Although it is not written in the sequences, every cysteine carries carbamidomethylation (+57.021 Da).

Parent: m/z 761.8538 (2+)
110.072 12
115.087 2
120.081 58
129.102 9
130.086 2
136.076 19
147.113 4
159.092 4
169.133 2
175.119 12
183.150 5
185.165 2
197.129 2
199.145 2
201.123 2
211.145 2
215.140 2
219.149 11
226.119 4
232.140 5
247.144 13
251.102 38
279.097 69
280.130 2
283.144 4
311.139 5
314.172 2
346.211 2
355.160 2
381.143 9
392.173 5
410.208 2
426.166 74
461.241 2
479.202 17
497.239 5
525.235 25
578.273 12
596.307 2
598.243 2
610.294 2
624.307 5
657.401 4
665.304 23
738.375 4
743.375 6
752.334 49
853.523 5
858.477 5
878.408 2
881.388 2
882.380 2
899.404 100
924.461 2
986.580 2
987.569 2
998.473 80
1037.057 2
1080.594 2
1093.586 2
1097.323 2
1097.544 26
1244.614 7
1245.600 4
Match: DYFVVFSSVSCGR
P(correct): 99%
Other candidates: none found
Molecular formula: C68H99N17O21S
Calculated monoisotopic mass: 1521.6922 Da
Matched intensity: 85%
Bond coverage: 11 of 12
From protein: Fatty acid synthase (FASN, P49327)
Protein positions: 2014-2026
Order not fixed by the main ion series: D1-Y2
Ion assignments: 120.081: Imm-F; 136.076: Imm-Y; 175.119: y1; 199.145: VV internal; 219.149: FV-CO internal; 232.140: y2; 247.144: FV internal; 251.102: a2; 279.097: b2; 283.144: YF-CO internal; 311.139: YF internal; 346.211: FVV internal; 392.173: y3; 410.208: YFV internal; 426.166: b3; 479.202: y4; 497.239: a4; 525.235: b4; 578.273: y5; 596.307: a5; 624.307: b5; 665.304: y6; 752.334: y7; 881.388: y8-H2O; 882.380: y8-NH3; 899.404: y8; 998.473: y9; 1097.544: y10; 1244.614: y11

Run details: Material from Homo sapiens was analysed. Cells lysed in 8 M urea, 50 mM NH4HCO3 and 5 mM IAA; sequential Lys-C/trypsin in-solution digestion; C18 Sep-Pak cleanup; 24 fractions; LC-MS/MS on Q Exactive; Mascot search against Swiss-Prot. Sample details: run type: fraction series; strain: Hep3B; material: cells; health: hepatocellular carcinoma; method: Q Exactive, data-dependent LC-MS/MS; fraction: fraction 14. For these spectra the fragmentation method was HCD.